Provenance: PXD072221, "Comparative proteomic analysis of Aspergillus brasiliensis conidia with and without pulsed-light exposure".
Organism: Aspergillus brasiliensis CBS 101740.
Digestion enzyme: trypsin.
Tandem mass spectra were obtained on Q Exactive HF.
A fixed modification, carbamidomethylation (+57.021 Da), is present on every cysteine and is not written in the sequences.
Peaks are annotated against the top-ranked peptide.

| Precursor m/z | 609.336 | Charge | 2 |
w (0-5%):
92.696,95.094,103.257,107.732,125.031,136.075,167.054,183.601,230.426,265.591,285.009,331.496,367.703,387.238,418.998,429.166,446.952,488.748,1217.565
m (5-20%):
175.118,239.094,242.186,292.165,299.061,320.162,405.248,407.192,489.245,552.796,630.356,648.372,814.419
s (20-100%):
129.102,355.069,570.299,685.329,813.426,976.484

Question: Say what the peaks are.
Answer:
  175.12 y1
  570.30 y5
  685.33 y6
  813.43 y7
  976.48 y8
  488.75 y8²⁺
  552.80 y9²⁺
  242.19 b2
  405.25 b3
  648.37 b5
  387.24 b3-H2O
  630.36 b5-H2O
  292.17 int. KY
  407.19 int. YKD
  136.08 immonium Y

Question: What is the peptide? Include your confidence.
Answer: LKYKDPNSPR
Conf.: 99%

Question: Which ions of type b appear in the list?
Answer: b2, b3 and b5.

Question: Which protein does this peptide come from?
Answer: Sphingolipid long chain base-responsive protein PIL1 (ASPBRDRAFT_673367, A0A1L9UMG1), residues 157 to 166.